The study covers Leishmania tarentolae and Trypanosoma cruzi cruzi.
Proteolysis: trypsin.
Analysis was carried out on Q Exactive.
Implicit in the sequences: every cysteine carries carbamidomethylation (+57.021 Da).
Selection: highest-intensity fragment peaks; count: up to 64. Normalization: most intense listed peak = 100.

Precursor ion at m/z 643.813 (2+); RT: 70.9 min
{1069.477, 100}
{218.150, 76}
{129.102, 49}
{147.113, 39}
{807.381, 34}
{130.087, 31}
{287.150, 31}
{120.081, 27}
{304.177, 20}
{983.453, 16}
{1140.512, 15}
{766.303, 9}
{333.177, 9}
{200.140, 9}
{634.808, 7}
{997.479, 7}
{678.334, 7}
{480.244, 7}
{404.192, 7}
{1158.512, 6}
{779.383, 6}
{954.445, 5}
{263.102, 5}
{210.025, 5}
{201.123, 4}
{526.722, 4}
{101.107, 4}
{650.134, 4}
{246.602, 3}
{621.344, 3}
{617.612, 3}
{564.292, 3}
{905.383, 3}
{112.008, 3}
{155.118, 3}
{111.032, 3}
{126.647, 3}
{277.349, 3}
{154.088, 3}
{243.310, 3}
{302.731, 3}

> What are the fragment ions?
y1 +K = 147.113 | y2 +A = 218.150 | y3 +D = 333.177 | y4 +F = 480.244 | y8 = 983.453 | b2 +FR = 304.177 | b4 +PY = 564.292 | b5 +N = 678.334 | b6 +E = 807.381 | b6^2+ = 404.192 | b7 +F = 954.445 | b8 +D = 1069.477 | b9 +A = 1140.512 | y1-H2O = 129.102 | y1-NH3 = 130.087 | y2-H2O = 200.140 | y2-NH3 = 201.123 | b2-NH3 = 287.150 | b8-NH3^2+ = 526.722 | a6 = 779.383 | precursor-H2O^2+ = 634.808 | int(FD) = 263.102 | int(PYNEFD) = 766.303 | Imm-K = 101.107 | Imm-F = 120.081

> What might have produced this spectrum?
FRPYNEFDAK
Confidence: 0.99

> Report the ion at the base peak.
The ion b8 accounts for m/z 1069.477: the first 8 residues (FRPYNEFD), charge 1+.

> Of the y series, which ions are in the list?
y1, y2, y3, y4 and y8.